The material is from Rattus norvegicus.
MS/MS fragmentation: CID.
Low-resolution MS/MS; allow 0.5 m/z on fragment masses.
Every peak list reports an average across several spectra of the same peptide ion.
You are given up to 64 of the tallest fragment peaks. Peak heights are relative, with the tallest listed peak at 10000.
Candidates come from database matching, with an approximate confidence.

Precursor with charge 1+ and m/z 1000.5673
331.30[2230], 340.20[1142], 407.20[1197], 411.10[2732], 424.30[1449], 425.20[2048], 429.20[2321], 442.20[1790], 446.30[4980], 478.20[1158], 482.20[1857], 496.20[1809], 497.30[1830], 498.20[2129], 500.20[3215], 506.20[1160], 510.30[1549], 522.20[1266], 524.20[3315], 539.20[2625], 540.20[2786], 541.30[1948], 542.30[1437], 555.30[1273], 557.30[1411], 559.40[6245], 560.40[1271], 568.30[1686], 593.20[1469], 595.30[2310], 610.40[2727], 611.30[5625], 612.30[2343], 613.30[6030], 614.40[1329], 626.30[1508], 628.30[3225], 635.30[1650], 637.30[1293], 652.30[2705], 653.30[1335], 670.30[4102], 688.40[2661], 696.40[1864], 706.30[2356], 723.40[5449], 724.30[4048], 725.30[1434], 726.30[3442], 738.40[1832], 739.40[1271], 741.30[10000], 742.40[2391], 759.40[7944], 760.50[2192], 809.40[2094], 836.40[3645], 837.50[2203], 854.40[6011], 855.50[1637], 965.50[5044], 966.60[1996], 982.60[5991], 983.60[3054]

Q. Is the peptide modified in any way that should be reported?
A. None.

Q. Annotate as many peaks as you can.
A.
331.30: y3
446.30: y4
559.40: y5
688.40: y6
759.40: y7
442.20: b4
555.30: b5
670.30: b6
741.30: b7
854.40: b8
652.30: b6-H2O
723.40: b7-H2O
836.40: b8-H2O
982.60: p-H2O
560.40: y5 isotope
653.30: b6-H2O isotope
742.40: b7 isotope
760.50: y7 isotope
837.50: b8-H2O isotope
855.50: b8 isotope

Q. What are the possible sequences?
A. LQAEIDALK
Posterior probability: 99%

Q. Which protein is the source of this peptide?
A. Keratin, type II cytoskeletal 8 (Krt8, Q10758), residues 317 to 325.

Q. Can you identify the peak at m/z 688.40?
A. At m/z 688.40: y6, corresponding to the last 6 residues (EIDALK), charge 1+.

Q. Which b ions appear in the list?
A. b4, b5, b6, b7 and b8.

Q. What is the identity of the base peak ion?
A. The ion b7 accounts for m/z 741.30: the first 7 residues (LQAEIDA), charge 1+.